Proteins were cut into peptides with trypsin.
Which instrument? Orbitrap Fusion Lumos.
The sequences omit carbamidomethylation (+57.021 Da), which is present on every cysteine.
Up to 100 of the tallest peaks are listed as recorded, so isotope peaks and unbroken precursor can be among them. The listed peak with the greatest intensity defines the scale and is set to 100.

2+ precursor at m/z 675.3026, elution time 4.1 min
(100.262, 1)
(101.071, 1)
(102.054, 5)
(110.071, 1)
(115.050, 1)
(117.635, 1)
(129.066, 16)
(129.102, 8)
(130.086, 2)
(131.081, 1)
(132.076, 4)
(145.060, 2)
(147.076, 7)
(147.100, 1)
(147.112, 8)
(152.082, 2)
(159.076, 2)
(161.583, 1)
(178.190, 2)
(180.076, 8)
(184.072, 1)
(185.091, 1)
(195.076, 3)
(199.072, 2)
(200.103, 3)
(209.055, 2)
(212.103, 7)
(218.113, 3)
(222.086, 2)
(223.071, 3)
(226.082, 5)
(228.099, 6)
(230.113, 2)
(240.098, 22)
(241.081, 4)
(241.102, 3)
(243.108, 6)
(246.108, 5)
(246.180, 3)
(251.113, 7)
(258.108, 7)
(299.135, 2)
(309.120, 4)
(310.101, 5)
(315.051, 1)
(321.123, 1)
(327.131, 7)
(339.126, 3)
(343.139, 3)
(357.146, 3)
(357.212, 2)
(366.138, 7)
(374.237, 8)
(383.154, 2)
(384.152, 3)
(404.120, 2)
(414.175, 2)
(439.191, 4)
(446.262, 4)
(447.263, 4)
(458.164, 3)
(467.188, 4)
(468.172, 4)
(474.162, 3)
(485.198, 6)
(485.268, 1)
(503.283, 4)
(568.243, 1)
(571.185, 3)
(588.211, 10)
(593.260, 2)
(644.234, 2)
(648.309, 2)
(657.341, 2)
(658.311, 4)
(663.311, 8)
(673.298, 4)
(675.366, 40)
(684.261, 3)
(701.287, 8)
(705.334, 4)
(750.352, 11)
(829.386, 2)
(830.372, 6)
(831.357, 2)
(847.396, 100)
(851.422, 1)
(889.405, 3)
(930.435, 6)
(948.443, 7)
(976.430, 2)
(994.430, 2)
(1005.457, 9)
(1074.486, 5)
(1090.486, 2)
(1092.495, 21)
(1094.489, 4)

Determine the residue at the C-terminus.
Lysine (K)

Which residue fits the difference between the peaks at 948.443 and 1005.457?
The two peaks differ by 57.014; this matches glycine (G), residue mass 57.021.

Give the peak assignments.
101.071 (immonium Q); 102.054 (a1); 129.102 (y1-H2O); 130.086 (y1-NH3); 131.081 (internal GT-CO); 145.060 (internal SG); 147.112 (y1); 159.076 (internal GT); 185.091 (internal PS); 228.099 (internal SGT-H2O); 230.113 (a2); 240.098 (b2-H2O); 241.081 (b2-NH3); 241.102 (b2-H2O iso1); 246.108 (internal SGT); 258.108 (b2); 327.131 (b3-H2O); 357.212 (y3-NH3); 374.237 (y3); 384.152 (b4-H2O); 404.120 (internal CEN); 474.162 (internal PSCE); 485.198 (b5-H2O); 485.268 (y4-H2O); 503.283 (y4); 588.211 (internal PSCEN); 663.311 (y5); 701.287 (internal PSCENL); 829.386 (y7-H2O); 830.372 (y7-NH3); 847.396 (y7); 930.435 (y8-H2O); 948.443 (y8); 1005.457 (y9); 1074.486 (y10-H2O); 1092.495 (y10)

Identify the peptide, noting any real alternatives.
#1 EQSGTPSCENLK	99%

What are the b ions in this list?
b2.

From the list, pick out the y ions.
y1, y3, y4, y5, y7, y8, y9 and y10.